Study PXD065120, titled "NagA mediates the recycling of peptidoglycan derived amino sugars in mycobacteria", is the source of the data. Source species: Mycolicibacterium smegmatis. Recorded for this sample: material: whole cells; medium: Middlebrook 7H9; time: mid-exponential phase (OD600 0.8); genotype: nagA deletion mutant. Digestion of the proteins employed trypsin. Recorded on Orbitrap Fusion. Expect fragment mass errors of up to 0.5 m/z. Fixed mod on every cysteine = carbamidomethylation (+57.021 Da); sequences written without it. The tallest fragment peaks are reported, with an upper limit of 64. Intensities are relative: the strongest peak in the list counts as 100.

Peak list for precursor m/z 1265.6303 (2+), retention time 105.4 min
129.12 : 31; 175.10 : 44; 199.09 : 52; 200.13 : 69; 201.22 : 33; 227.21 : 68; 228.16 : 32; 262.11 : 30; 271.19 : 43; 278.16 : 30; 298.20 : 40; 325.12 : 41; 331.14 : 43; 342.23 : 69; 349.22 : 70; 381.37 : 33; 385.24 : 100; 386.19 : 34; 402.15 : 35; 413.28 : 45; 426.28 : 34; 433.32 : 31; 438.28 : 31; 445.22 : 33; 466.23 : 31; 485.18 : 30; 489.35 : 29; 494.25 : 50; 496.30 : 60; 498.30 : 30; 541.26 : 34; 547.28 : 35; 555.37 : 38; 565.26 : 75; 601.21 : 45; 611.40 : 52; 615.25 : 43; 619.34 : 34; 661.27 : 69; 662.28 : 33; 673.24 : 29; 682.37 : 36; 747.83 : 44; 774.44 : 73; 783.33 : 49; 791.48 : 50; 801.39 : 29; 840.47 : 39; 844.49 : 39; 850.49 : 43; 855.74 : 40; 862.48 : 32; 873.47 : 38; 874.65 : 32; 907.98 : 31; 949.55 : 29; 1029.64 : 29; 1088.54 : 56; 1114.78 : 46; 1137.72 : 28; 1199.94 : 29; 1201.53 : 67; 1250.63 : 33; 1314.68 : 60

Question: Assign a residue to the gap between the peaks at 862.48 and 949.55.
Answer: The peaks are 87.07 apart, matching serine (S) with residue mass 87.03.

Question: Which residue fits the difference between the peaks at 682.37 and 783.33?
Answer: The two peaks differ by 100.96; this matches threonine (T), residue mass 101.05.

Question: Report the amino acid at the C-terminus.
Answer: K (lysine).

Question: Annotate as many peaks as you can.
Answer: 262.11 -> y2+; 349.22 -> y3+; 496.30 -> y4+; 682.37 -> y5+; 783.33 -> y6+; 840.47 -> y7+; 1088.54 -> y9+; 1201.53 -> y10+; 1314.68 -> y11+; 227.21 -> b2+; 298.20 -> b3+; 385.24 -> b4+; 862.48 -> b8+; 949.55 -> b9+; 129.12 -> y1-H2O+; 774.44 -> b7-NH3+; 844.49 -> b8-H2O+; 1029.64 -> b10-NH3+; 791.48 -> b7+ or y14++; 386.19 -> b4+ M+1

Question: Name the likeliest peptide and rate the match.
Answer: LIASENYASPAVLLTM[Oxidation]GTWFSDK [0.99]

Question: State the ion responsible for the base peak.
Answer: m/z 385.24 is identified as b4+, representing the first 4 residues (LIAS), charge 1+.

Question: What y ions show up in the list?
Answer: y2, y3, y4, y5, y6, y7, y9, y10 and y11.